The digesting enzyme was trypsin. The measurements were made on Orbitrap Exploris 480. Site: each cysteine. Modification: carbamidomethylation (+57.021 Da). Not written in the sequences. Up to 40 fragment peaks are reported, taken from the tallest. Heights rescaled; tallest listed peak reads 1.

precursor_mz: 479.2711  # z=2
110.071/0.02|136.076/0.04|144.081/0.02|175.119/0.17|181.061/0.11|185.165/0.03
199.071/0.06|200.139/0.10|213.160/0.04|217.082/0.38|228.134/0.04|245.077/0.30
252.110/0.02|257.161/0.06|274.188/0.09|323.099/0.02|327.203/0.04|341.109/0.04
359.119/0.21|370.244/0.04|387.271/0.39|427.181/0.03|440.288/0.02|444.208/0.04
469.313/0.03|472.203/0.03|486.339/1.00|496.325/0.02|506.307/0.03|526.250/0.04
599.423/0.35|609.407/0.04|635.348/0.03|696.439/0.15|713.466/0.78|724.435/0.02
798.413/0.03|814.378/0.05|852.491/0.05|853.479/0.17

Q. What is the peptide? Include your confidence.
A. DENIVLVR
Chance of being right: 99%

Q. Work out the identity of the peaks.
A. 175.119 = y1; 274.188 = y2; 387.271 = y3; 486.339 = y4; 599.423 = y5; 713.466 = y6; 245.077 = b2; 359.119 = b3; 472.203 = b4; 257.161 = y2-NH3; 370.244 = y3-NH3; 469.313 = y4-NH3; 696.439 = y6-NH3; 341.109 = b3-H2O; 217.082 = a2; 444.208 = a4; 185.165 = int IV-CO; 200.139 = int NI-CO; 213.160 = int IV; 228.134 = int NI; 327.203 = int NIV; 440.288 = int NIVL

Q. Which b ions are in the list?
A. b2, b3 and b4.

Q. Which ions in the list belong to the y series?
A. y1, y2, y3, y4, y5 and y6.

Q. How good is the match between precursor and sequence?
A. Error in ppm: -1.5 (calculated m/z 479.2718).